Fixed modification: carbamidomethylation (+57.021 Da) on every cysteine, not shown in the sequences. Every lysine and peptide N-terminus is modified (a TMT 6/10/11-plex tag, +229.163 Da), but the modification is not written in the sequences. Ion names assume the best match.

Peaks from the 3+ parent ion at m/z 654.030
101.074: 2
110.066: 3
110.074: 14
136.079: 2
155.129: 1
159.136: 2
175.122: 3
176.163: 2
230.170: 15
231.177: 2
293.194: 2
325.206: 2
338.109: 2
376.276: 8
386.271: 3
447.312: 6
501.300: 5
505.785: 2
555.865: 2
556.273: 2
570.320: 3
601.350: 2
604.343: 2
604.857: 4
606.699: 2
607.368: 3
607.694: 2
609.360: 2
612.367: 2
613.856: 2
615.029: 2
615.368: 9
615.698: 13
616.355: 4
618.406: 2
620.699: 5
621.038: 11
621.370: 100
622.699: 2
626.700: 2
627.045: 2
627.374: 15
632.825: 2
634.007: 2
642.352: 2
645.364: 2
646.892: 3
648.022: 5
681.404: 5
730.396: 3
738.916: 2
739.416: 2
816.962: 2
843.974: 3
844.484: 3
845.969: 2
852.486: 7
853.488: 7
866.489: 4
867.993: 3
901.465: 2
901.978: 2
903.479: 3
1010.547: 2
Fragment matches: y1 = 376.28, y3 = 618.41, y7 2+ = 646.89, y8 2+ = 730.40, b1 = 386.27, b2 = 501.30, y8-H3PO4 2+ = 681.40, y9-H3PO4 2+ = 738.92, b3-H3PO4 = 570.32, p-H3PO4 3+ = 621.37, p-H2O 3+ = 648.02, whole tag = 230.17, y9-H3PO4 2+ 13C = 739.42
Peptide candidates:
  RDS[Phospho]KSTELEK [75%]
  RDSKS[Phospho]TELEK [15%]
  RDSKST[Phospho]ELEK [5%]
Same sequence; the site is what is uncertain.
Protein match: Rho guanine nucleotide exchange factor TIAM2 (Tiam2, Q6ZPF3) | Protein positions: 1560-1569 | Species: Mus musculus

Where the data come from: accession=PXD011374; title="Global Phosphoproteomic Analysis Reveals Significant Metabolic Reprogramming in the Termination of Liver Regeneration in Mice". The origin of the sample is Mus musculus. Experimental condition: material: liver; extract: phosphopeptides (IMAC enrichment). The enzyme used for digestion was trypsin. How were the spectra acquired? On Q Exactive Plus, using HCD.